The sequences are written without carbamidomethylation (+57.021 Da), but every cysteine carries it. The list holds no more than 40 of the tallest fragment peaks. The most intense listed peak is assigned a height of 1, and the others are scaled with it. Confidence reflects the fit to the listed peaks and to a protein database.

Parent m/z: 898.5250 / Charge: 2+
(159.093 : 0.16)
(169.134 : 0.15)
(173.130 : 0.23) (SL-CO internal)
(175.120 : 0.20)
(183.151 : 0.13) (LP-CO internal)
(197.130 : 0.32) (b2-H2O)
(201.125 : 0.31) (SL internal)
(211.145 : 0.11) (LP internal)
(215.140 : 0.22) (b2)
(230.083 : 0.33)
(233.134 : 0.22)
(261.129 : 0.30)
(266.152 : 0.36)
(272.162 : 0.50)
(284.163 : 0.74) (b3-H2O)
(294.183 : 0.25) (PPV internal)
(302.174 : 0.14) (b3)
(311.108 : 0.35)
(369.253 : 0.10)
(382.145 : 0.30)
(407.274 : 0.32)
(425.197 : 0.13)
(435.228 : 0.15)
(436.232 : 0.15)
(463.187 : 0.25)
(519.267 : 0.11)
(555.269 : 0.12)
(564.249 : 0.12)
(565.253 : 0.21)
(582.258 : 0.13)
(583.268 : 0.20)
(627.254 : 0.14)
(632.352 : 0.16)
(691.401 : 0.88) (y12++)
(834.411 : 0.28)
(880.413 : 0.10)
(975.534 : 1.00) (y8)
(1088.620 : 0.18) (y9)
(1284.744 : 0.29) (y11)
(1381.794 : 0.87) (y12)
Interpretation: LTSLPPVIPLQQFNTK (fairly high)
Formula: C84H138N20O23
Share of listed intensity explained: 51%
Backbone bonds with an ion: 6 of 15
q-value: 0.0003
Protein's organism: Bombyx mori

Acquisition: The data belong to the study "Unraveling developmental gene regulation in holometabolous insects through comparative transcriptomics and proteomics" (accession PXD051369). Organism(s): Bombyx mori. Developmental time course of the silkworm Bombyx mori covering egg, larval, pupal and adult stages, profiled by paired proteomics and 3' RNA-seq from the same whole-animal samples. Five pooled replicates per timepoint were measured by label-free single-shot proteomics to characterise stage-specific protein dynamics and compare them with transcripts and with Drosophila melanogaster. The sample: material: whole animal; time: egg, freshly laid (white); stage: egg. Proteolysis: trypsin. Instrument: Orbitrap Exploris 480; fragmentation: HCD.